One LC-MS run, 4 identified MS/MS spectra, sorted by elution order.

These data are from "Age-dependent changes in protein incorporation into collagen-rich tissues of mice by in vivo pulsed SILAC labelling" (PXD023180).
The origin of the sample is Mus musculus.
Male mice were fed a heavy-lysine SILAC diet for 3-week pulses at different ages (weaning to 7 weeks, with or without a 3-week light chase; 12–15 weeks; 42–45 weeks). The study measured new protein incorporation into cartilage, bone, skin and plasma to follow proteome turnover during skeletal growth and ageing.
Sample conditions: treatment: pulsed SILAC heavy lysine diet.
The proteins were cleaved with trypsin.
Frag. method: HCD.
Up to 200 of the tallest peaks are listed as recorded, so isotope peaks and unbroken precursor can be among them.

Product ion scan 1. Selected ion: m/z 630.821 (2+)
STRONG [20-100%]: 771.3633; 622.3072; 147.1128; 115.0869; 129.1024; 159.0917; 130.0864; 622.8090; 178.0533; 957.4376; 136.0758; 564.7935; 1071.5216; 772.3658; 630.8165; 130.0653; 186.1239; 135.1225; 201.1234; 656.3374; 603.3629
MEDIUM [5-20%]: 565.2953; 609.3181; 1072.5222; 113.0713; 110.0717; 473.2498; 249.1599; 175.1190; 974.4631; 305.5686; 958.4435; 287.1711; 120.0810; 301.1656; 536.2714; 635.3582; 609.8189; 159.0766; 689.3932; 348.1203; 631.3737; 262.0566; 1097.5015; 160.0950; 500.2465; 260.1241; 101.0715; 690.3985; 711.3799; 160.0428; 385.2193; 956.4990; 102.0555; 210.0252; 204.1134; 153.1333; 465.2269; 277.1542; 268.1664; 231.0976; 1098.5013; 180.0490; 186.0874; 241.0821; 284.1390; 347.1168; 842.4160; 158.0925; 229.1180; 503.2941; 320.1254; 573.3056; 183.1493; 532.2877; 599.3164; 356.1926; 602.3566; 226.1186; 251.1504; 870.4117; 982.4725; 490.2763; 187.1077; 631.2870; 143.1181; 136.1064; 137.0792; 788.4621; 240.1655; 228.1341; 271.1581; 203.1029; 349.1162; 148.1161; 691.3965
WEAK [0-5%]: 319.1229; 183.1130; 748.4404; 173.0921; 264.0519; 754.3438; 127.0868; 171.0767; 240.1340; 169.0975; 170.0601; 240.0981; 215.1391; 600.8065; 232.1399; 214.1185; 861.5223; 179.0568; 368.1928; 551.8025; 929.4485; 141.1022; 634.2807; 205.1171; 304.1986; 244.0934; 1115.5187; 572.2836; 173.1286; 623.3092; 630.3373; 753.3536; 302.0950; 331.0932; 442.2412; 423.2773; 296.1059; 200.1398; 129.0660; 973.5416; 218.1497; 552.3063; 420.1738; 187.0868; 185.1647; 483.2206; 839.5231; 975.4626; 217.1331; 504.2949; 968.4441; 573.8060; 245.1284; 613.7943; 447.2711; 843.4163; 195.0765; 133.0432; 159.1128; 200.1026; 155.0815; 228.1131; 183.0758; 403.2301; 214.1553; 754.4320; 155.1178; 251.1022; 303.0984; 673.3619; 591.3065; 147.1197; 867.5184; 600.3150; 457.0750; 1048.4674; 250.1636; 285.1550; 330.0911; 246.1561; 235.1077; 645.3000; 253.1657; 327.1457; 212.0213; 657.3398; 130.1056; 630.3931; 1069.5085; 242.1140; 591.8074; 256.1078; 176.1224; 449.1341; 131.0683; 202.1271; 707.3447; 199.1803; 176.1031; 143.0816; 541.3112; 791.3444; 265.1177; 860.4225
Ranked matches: {"DLRDVGDWR(cit)K": 0.90}
PTMs: citrullination on R9
Explained intensity: 43%
Bonds covered: 9 of 9
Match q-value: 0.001
Measured neutral mass: 1259.627 Da
Peak assignments: 129.1024 y(1)-H2O; 130.0864 y(1)-NH3; 130.1056 y(1)-H2O iso1; 147.1128 y(1); 148.1161 y(1) iso1; 159.0917 Imm-W; 160.0950 Imm-W iso1; 201.1234 a(2); 202.1271 a(2) iso1; 229.1180 b(2); 287.1711 y(2)-NH3; 304.1986 y(2); 368.1928 b(3)-NH3; 385.2193 b(3); 473.2498 y(3)-NH3; 483.2206 b(4)-NH3; 490.2763 y(3); 500.2465 b(4); 564.7935 y(9)-NH3++; 565.2953 y(9)-NH3++ iso1; 573.3056 y(9)++; 573.8060 y(9)++ iso1; 599.3164 b(5); 600.3150 b(5) iso1; 622.3072 p-NH3++; 622.8090 p-NH3++ iso1; 623.3092 p-NH3++ iso2; 630.8165 p++; 645.3000 y(5)-NH3; 656.3374 b(6); 657.3398 b(6) iso1; 753.3536 b(7)-H2O; 754.3438 b(7)-NH3; 771.3633 b(7); 772.3658 b(7) iso1; 929.4485 a(8); 957.4376 b(8); 958.4435 b(8) iso1; 1097.5015 b(9)-NH3; 1098.5013 b(9)-NH3 iso1

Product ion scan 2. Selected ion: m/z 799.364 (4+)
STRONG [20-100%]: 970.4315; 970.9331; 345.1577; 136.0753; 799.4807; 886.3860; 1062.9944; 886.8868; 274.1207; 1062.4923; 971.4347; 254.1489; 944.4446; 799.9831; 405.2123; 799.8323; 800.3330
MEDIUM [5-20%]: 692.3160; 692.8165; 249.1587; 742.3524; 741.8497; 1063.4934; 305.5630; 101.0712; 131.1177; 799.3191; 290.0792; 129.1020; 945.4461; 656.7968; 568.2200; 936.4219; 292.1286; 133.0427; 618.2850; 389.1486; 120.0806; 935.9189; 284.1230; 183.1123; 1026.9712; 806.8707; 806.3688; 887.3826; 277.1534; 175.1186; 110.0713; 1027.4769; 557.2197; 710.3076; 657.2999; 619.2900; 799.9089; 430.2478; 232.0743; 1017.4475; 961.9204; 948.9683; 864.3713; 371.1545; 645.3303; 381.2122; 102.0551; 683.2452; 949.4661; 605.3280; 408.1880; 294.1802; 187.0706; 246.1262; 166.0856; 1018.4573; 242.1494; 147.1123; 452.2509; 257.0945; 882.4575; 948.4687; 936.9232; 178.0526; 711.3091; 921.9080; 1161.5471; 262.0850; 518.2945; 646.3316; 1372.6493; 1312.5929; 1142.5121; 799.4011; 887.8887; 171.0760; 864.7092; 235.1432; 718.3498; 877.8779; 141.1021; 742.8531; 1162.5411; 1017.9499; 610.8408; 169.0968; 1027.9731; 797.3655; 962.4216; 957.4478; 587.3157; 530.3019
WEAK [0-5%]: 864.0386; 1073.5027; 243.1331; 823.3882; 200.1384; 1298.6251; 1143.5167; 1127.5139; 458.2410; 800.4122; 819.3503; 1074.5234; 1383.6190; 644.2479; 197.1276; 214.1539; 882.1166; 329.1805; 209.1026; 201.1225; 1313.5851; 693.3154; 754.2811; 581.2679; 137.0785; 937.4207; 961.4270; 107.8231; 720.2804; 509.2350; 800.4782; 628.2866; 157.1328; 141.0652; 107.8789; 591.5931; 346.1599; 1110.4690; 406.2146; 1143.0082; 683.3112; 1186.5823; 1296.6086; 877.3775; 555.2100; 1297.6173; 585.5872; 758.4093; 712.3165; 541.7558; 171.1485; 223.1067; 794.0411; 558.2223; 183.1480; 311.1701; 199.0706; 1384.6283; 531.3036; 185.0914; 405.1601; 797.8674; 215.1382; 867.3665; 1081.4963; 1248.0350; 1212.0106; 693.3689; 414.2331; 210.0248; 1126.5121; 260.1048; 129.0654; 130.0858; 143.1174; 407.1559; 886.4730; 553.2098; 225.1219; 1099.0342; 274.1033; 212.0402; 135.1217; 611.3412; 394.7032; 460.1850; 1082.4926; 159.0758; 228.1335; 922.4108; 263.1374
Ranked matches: {"LYQLSPADSGEYVC(cam)Q(deam)VAGSSHPEHEASFK": 0.98}
PTMs: carbamidomethylation on C14 and deamidation on Q15
Explained intensity: 37%
Bonds covered: 19 of 28
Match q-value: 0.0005
Measured neutral mass: 3193.427 Da
Peak assignments: 101.0712 Imm-Q; 102.0551 Imm-E; 110.0713 Imm-H; 120.0806 Imm-F; 129.1020 y(1)-H2O; 130.0858 y(1)-NH3; 133.0427 Imm-C(cam); 136.0753 Imm-Y; 137.0785 Imm-Y iso1; 147.1123 y(1); 228.1335 int. VAG; 249.1587 a(2); 274.1033 int. ADS; 277.1534 b(2); 284.1230 int. PAD; 294.1802 y(2); 311.1701 int. QLS-H2O; 329.1805 int. QLS; 371.1545 int. SPAD; 381.2122 y(3); 389.1486 int. VC(cam)Q(deam); 405.2123 b(3); 406.2146 b(3) iso1; 452.2509 y(4); 460.1850 int. C(cam)Q(deam)VA; 518.2945 b(4); 557.2197 int. PADSGE; 558.2223 int. PADSGE iso1; 587.3157 b(5)-H2O; 605.3280 b(5); 628.2866 y(11)++; 656.7968 y(12)++; 657.2999 y(12)++ iso1; 683.3112 y(13)-H2O++; 692.3160 y(13)++; 692.8165 y(13)++ iso1; 693.3154 y(13)++ iso2; 718.3498 y(6); 741.8497 y(14)++; 742.3524 y(14)++ iso1; 742.8531 y(14)++ iso2; 797.3655 y(15)-H2O++; 797.8674 y(15)-H2O++ iso1; 806.3688 y(15)++; 806.8707 y(15)++ iso1; 864.0386 y(24)+++; 864.3713 y(24)+++ iso1; 864.7092 y(24)+++ iso2; 877.3775 y(16)-H2O++; 877.8779 y(16)-NH3++; 886.3860 y(16)++; 886.8868 y(16)++ iso1; 887.3826 y(16)++ iso2; 887.8887 y(16)++ iso3; 935.9189 y(17)++; 936.4219 y(17)++ iso1; 936.9232 y(17)++ iso2; 937.4207 y(17)++ iso3; 944.4446 y(8); 945.4461 y(8) iso1; 1017.4475 y(18)++; 1017.9499 y(18)++ iso1; 1018.4573 y(18)++ iso2; 1081.4963 y(9); 1082.4926 y(9) iso1; 1161.5471 b(11); 1162.5411 b(11) iso1; 1312.5929 y(12); 1313.5851 y(12) iso1; 1383.6190 y(13); 1384.6283 y(13) iso1

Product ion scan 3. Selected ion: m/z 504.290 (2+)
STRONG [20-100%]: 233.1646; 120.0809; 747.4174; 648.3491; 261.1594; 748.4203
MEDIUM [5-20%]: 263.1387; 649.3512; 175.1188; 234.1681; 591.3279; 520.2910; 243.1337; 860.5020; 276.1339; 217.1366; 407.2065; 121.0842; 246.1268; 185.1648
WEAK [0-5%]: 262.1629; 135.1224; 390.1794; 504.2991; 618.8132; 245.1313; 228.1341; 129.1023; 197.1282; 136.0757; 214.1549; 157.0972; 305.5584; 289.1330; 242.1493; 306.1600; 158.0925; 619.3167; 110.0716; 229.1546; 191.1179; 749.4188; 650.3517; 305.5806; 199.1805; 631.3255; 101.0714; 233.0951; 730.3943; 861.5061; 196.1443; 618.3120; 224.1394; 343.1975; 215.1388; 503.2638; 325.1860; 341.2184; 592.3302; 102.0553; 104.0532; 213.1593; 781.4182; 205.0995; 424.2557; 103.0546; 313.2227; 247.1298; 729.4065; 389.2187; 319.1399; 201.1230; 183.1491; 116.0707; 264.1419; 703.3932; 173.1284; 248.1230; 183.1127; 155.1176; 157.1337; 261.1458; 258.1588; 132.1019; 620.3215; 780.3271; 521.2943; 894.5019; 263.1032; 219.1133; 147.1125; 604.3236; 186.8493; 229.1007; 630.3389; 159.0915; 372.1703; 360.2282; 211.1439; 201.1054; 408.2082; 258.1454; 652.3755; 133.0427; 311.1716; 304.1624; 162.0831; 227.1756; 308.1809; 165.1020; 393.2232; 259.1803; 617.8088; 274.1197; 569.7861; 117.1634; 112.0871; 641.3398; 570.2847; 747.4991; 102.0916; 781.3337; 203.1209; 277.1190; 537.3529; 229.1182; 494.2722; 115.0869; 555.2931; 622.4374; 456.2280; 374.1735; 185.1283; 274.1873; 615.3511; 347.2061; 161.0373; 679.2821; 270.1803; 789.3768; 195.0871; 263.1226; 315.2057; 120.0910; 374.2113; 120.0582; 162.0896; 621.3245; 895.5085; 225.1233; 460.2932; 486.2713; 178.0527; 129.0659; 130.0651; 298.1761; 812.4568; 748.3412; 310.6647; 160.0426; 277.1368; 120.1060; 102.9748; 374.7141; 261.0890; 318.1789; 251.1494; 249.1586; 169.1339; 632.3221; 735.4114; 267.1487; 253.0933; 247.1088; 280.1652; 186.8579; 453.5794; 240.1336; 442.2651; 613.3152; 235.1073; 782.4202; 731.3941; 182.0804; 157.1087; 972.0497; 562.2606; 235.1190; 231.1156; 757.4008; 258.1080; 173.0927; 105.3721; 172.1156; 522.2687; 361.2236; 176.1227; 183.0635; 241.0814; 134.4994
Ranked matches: {"FLVGALTMR": 0.99}
PTMs: none
Explained intensity: 77%
Bonds covered: 8 of 8
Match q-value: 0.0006
Measured neutral mass: 1006.565 Da
Peak assignments: 101.0714 int. GA-CO; 104.0532 Imm-M; 112.0871 Imm-R-NH3; 120.0809 Imm-F; 121.0842 Imm-F iso1; 129.0659 int. GA; 129.1023 int. VG-CO; 157.0972 int. VG; 157.1087 y(1)-H2O; 157.1337 int. AL-CO; 158.0925 y(1)-NH3; 175.1188 y(1); 176.1227 y(1) iso1; 185.1283 int. AL; 185.1648 int. LV-CO; 197.1282 int. LT-H2O; 205.0995 int. TM-CO; 213.1593 int. LV; 215.1388 int. LT; 228.1341 int. VGA; 233.0951 int. TM; 233.1646 a(2); 234.1681 a(2) iso1; 242.1493 int. GAL; 261.1594 b(2); 262.1629 b(2) iso1; 270.1803 int. LVG; 289.1330 y(2)-NH3; 306.1600 y(2); 341.2184 int. LVGA; 343.1975 int. GALT; 360.2282 b(3); 374.2113 y(7)++; 374.7141 y(7)++ iso1; 390.1794 y(3)-NH3; 407.2065 y(3); 408.2082 y(3) iso1; 520.2910 y(4); 521.2943 y(4) iso1; 591.3279 y(5); 592.3302 y(5) iso1; 630.3389 y(6)-H2O; 631.3255 y(6)-NH3; 648.3491 y(6); 649.3512 y(6) iso1; 650.3517 y(6) iso2; 729.4065 y(7)-H2O; 730.3943 y(7)-NH3; 731.3941 y(7)-NH3 iso1; 747.4174 y(7); 748.4203 y(7) iso1; 749.4188 y(7) iso2; 860.5020 y(8); 861.5061 y(8) iso1

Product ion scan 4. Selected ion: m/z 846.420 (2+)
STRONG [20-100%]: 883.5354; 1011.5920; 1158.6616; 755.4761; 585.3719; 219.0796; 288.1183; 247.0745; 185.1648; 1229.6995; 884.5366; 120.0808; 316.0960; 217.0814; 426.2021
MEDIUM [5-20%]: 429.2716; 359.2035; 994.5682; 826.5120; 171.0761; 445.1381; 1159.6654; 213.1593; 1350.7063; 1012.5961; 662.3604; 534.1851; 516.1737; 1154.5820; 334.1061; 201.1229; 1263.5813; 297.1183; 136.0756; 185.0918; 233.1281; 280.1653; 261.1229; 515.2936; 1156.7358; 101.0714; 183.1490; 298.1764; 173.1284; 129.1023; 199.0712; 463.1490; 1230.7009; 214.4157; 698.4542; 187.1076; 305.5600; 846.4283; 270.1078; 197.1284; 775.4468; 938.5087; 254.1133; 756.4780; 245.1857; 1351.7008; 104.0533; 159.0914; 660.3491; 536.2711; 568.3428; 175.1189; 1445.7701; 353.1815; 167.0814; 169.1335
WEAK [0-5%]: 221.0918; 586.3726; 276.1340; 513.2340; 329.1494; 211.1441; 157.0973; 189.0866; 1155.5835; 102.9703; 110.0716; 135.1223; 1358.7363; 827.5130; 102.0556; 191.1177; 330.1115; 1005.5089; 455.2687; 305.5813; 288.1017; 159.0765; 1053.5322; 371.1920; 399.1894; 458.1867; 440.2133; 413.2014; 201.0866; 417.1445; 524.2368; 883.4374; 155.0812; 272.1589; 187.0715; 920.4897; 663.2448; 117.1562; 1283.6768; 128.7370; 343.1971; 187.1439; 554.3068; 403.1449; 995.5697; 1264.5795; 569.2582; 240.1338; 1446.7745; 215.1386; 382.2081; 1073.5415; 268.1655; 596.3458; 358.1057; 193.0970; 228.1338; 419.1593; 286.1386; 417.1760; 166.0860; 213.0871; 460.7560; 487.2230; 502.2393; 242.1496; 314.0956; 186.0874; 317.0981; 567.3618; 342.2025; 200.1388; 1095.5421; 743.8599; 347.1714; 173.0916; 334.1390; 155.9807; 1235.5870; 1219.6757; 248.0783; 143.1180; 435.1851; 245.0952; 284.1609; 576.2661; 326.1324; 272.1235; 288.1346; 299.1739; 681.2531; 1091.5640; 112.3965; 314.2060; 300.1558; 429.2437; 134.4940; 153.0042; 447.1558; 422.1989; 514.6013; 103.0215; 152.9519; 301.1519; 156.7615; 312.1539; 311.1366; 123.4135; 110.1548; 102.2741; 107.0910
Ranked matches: {"DMSEAFQGAGIRPSLL": 0.90}
PTMs: none
Explained intensity: 62%
Bonds covered: 12 of 15
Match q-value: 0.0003
Measured neutral mass: 1690.825 Da
Peak assignments: 101.0714 Imm-Q; 102.0556 Imm-E; 104.0533 Imm-M; 120.0808 Imm-F; 157.0973 int. PS-CO; 167.0814 int. PS-H2O; 173.0916 int. EA-CO; 173.1284 int. SL-CO; 185.0918 int. PS; 186.0874 int. QG; 189.0866 int. SE-CO; 199.0712 int. SE-H2O; 201.0866 int. EA; 201.1229 int. SL; 217.0814 int. SE; 219.0796 a(2); 242.1496 int. AGI; 245.1857 y(2); 247.0745 b(2); 248.0783 b(2) iso1; 270.1078 int. SEA-H2O; 276.1340 int. FQ; 280.1653 int. PSL-H2O; 288.1183 int. SEA; 298.1764 int. PSL; 314.2060 y(3)-H2O; 316.0960 b(3)-H2O; 317.0981 b(3)-H2O iso1; 334.1061 b(3); 347.1714 int. AFQ; 419.1593 int. MSEA; 429.2716 y(4); 435.1851 int. SEAF; 445.1381 b(4)-H2O; 463.1490 b(4); 516.1737 b(5)-H2O; 534.1851 b(5); 567.3618 y(5)-H2O; 568.3428 y(5)-NH3; 585.3719 y(5); 586.3726 y(5) iso1; 663.2448 b(6)-H2O; 681.2531 b(6); 698.4542 y(6); 755.4761 y(7); 756.4780 y(7) iso1; 826.5120 y(8); 827.5130 y(8) iso1; 846.4283 p++; 883.5354 y(9); 884.5366 y(9) iso1; 994.5682 y(10)-NH3; 995.5697 y(10)-NH3 iso1; 1011.5920 y(10); 1012.5961 y(10) iso1; 1158.6616 y(11); 1159.6654 y(11) iso1; 1229.6995 y(12); 1230.7009 y(12) iso1; 1235.5870 a(12); 1263.5813 b(12); 1264.5795 b(12) iso1; 1358.7363 y(13); 1445.7701 y(14); 1446.7745 y(14) iso1